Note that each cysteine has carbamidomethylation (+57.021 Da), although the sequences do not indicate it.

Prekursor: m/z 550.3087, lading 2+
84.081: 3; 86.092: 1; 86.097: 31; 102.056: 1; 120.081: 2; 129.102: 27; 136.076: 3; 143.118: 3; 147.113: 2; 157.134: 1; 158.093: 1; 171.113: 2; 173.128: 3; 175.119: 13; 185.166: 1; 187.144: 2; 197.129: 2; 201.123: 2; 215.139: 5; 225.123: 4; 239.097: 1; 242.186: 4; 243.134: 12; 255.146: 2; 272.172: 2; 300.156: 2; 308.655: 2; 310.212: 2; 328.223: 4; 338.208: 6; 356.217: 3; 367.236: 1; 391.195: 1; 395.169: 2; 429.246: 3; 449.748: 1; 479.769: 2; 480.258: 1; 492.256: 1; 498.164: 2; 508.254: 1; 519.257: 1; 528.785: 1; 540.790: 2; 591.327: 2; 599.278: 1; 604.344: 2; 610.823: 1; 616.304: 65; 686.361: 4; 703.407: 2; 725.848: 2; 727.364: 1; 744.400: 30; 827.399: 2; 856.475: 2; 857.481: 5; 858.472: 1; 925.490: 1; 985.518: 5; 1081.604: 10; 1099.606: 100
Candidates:
- (+27.99)-ITIKPQTDR - 85%
Molecular formula: C47H82N14O16 | Monoisotopic mass: 1098.6033 Da | Error: -0.4 ppm | Matched intensity: 73% | Bond coverage: 7 of 8 | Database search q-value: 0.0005
Fragment annotation: 175.119 y1 +R, 391.195 y3 +TD, 519.257 y4 +Q, 616.304 y5 +P, 308.655 y5²⁺, 744.400 y6 +K, 857.481 y7 +I, 429.246 y7²⁺, 479.769 y8²⁺ +T, 243.134 b2 +(+27.99)-IT, 356.217 b3 +I, 925.490 b8, 158.093 y1-NH3, 599.278 y5-NH3, 225.123 b2-H2O, 338.208 b3-H2O, 215.139 a2, 328.223 a3, 1099.606 precursor, 242.186 internal-IK, 84.081 imm. K-NH3, 86.097 imm. L/I

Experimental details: Origin (species): Arabidopsis thaliana. Recorded for this sample: strain: Col-0; material: root; treatment: biotin 150 µM, 1 h; extract: streptavidin pull-down of biotinylated proteins. Proteins were cut into peptides with trypsin. Instrument = Q Exactive HF. Peaks come from MaxQuant's processed lists, in which most multiply charged fragments are given as 1+.